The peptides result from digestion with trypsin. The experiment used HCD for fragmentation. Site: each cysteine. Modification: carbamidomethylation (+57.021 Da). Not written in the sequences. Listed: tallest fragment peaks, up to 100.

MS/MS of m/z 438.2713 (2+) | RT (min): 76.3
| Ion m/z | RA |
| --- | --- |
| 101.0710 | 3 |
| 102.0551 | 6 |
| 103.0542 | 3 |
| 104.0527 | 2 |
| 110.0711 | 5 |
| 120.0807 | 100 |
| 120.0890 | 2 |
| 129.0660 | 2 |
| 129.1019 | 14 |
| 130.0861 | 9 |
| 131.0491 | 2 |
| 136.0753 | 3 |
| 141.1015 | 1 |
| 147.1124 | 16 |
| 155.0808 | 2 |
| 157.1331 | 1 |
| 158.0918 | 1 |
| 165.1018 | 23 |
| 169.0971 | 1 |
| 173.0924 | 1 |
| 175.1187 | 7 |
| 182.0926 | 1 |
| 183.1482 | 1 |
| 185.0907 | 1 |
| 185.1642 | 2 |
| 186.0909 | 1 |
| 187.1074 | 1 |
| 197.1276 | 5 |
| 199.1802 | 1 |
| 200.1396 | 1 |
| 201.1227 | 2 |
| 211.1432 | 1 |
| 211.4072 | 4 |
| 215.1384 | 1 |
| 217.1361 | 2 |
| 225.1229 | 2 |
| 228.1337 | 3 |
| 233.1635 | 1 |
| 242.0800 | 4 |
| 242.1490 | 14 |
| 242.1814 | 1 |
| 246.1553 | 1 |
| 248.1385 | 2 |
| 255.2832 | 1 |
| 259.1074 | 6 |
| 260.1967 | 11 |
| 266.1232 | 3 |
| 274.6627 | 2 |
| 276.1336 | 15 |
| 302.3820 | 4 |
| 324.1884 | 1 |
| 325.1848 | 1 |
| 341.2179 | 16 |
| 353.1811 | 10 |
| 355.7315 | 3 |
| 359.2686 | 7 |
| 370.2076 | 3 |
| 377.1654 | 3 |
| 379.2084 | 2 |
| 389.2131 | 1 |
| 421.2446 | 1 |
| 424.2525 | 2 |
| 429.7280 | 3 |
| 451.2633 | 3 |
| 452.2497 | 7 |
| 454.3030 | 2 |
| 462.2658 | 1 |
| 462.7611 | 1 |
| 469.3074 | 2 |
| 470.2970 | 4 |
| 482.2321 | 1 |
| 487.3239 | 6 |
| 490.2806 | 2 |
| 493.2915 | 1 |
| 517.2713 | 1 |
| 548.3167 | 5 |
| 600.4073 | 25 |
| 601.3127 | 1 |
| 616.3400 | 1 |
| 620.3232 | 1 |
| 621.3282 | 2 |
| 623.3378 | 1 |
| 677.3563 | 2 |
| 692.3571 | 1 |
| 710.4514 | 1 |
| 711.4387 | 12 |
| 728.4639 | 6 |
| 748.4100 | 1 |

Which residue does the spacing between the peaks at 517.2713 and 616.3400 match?
The observed gap, 99.0687, agrees with the residue mass of valine (V), 99.0684.

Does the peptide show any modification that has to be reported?
No, none to report.

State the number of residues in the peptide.
Number of residues: 7.

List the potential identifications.
FQIQVIK, 99%

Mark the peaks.
120.08 immonium F
600.41 y5
147.11 y1
341.22 internal-IQV
276.13 b2
129.10 y1-18
242.15 internal-QI
260.20 y2
130.09 y1-17
359.27 y3
728.46 y6
259.11 b2-17
487.32 y4
470.30 y4-17
101.07 immonium Q
228.13 internal-QV
370.21 internal-QIQ
248.14 a2
469.31 y4-18
454.30 internal-IQVI
616.34 b5
242.18 y2-18
389.21 b3
517.27 b4
200.14 internal-QV-28

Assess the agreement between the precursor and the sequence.
m/z calculated: 438.2711. Resulting error: +0.5 ppm.

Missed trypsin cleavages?
No.

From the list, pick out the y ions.
y1, y2, y3, y4, y5 and y6.